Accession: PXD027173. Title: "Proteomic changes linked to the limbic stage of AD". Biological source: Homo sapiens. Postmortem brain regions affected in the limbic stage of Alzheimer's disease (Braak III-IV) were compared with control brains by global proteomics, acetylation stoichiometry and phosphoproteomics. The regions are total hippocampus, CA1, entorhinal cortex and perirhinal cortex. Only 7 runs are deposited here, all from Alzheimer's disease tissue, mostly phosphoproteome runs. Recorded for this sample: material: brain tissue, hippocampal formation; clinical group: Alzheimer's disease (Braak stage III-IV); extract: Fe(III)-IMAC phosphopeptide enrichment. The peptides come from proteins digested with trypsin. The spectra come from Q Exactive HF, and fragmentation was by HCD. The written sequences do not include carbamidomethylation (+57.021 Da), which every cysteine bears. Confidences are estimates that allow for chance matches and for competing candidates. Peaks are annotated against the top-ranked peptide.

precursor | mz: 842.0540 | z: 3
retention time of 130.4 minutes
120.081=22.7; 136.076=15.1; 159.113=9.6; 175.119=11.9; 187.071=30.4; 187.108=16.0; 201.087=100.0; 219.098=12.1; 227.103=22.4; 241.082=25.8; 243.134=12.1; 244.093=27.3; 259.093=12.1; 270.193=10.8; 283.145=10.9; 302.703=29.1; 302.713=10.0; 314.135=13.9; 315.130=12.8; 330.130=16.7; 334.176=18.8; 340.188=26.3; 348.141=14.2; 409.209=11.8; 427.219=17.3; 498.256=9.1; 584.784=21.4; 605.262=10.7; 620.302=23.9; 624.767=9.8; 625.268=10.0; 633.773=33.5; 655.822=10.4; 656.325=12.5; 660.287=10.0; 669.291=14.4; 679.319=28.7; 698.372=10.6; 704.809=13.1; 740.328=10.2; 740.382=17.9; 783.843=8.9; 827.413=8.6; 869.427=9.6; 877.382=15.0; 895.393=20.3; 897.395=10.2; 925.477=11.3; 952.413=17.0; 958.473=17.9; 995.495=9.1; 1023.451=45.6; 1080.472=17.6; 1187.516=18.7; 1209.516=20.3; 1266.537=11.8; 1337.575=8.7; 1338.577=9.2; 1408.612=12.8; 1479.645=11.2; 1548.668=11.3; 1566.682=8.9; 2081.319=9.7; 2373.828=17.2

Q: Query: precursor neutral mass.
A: 2523.140 Da; that is (m/z − 1.00728) times 3.

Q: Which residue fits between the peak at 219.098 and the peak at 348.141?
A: Observed 129.043, residue mass 129.043, matched to glutamate (E).

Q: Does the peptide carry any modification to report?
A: Yes (phosphorylation on S3).

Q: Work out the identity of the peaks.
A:
201.09,y2-H2O
1023.45,b9
633.77,b12²⁺
187.07,EG internal
679.32,b5
244.09,GEG internal
340.19,PEL internal
241.08,EE-H2O internal
620.30,b13-H3PO4²⁺
227.10,PE internal
584.78,b12-H3PO4²⁺
895.39,b7
1209.52,b11
958.47,y9
1080.47,b10
427.22,SPEL internal
952.41,b8
330.13,y3-H2O
877.38,b7-H2O
669.29,b13²⁺
348.14,y3
314.14,SPE internal
704.81,b14²⁺
315.13,EGAG internal
1408.61,b14
656.33,b14-H3PO4²⁺ isotope
219.10,y2
259.09,EE internal
243.13,LE internal
1266.54,b12
925.48,b9-H3PO4
1548.67,b16-H2O
1479.65,b15
270.19,b2
605.26,b11²⁺
655.82,b14-H3PO4²⁺
740.33,b15²⁺
625.27,b12-H2O²⁺ isotope
660.29,b13-H2O²⁺
624.77,b12-H2O²⁺
1338.58,b13 isotope
498.26,PELSA internal
783.84,b16²⁺
1566.68,b16
1337.58,b13

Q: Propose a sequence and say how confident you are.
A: RLS(ph)LESEGAGEGAAASPELSALEEA
Conf.: highly likely
Close rivals: nothing close

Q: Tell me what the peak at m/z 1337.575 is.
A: The identity of the m/z 1337.575 peak is b13: the first 13 residues (RLSLESEGAGEGA), charge 1+.

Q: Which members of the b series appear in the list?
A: b2, b5, b7, b8, b9, b10, b11, b12, b13, b14, b15 and b16.

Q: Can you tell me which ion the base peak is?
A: m/z 201.087 is labelled y2-H2O, which refers to the last 2 residues (EA), charge 1+ after loss of water.